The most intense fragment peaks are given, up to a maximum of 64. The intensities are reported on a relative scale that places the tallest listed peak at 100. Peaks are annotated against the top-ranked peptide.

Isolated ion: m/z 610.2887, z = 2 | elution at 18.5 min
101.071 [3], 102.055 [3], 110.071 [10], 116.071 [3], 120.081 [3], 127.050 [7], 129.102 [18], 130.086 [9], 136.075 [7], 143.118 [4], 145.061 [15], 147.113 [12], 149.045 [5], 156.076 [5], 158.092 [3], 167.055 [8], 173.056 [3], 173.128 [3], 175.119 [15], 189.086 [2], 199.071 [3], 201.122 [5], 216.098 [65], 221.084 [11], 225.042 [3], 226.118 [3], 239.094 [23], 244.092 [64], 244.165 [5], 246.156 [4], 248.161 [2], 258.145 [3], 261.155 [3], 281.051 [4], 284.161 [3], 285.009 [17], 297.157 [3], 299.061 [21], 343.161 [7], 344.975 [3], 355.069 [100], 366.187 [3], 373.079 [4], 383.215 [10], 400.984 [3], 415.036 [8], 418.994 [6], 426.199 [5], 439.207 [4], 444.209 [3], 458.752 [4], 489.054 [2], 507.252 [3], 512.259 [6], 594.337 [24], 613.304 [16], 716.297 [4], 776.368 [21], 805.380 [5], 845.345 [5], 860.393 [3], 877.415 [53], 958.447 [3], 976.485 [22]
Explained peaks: 216.098 = a2; 244.092 = b2; 877.415 = y7; 976.485 = y8; 776.368 = y6; 613.304 = y5; 145.061 = a1; 175.119 = y1; 383.215 = y3; 110.071 = Imm-H; 136.075 = Imm-Y; 343.161 = b3; 512.259 = y4; 201.122 = internal-VT; 426.199 = b4-H2O; 439.207 = y7(2+); 246.156 = y2; 860.393 = y7-NH3; 102.055 = Imm-E; 173.056 = b1; 366.187 = y3-NH3; 158.092 = y1-NH3; 173.128 = internal-VT-CO; 444.209 = b4
Best match: [Carbamidomethyl]-DAVTYTEHAR
Certainty: more likely than not
Other contenders: D[Carbamidomethyl]AVTYTEHAR (less likely)
The peaks do not settle the modification site.
Observed mass: 1218.563 Da

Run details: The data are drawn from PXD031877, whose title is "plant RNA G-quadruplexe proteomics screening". The origin of the sample is Arabidopsis thaliana. Proteomics screen to find RNA G-quadruplex (rG4) binding proteins in Arabidopsis thaliana. Biotinylated rG4 bait or single-stranded RNA (for comparison) was used to pull down proteins from seedling lysate, with two biological repeats per bait. Conditions of this sample: material: 7-day-old seedling lysate. Proteins were proteolysed with trypsin. Run on Q Exactive HF-X.